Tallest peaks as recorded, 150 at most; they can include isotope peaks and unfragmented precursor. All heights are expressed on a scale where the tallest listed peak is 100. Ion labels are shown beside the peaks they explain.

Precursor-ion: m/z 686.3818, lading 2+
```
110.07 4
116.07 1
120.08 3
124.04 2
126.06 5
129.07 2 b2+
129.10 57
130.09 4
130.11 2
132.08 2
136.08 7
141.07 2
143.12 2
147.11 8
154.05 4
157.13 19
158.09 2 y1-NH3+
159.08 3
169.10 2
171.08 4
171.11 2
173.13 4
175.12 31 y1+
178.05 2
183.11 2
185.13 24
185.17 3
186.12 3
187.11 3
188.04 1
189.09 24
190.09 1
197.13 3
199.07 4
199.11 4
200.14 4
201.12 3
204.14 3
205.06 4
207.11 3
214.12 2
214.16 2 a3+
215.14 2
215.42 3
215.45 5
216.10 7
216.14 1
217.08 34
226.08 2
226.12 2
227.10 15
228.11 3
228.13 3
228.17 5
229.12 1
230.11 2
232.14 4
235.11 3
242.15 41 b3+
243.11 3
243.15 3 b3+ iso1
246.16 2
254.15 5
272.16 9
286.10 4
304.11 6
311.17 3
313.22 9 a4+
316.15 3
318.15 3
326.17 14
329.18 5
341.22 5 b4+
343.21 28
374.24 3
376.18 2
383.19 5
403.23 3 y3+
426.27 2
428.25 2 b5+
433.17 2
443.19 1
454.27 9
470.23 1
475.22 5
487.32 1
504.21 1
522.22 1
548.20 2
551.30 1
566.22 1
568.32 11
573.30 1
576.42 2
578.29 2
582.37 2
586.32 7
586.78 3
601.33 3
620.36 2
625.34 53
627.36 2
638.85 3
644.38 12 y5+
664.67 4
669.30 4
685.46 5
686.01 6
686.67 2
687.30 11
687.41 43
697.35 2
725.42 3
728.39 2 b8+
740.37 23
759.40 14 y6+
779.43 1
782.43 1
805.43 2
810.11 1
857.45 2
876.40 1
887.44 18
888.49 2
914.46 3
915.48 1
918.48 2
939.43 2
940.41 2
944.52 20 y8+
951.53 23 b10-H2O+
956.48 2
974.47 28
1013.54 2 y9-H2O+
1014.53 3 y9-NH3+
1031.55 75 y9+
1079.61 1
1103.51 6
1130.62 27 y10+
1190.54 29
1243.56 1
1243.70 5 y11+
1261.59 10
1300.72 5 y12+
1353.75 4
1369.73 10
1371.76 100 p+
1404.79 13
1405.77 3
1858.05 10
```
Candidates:
1. AGLVSGKDQIIDR 99%
Mods: none; Calculated mass: 1370.7518 Da; Precursor mass error: -2.0 ppm; Share of listed intensity explained: 33%

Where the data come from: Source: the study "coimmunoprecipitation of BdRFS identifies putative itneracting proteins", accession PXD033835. Source organism: Brachypodium distachyon. Sample details: material: leaf; health: healthy; extract: co-immunoprecipitation eluate, in-gel trypsin digest. Cleaved with trypsin. MS used: Q Exactive HF. Charge deconvolution was applied to those fragments whose charge was readable.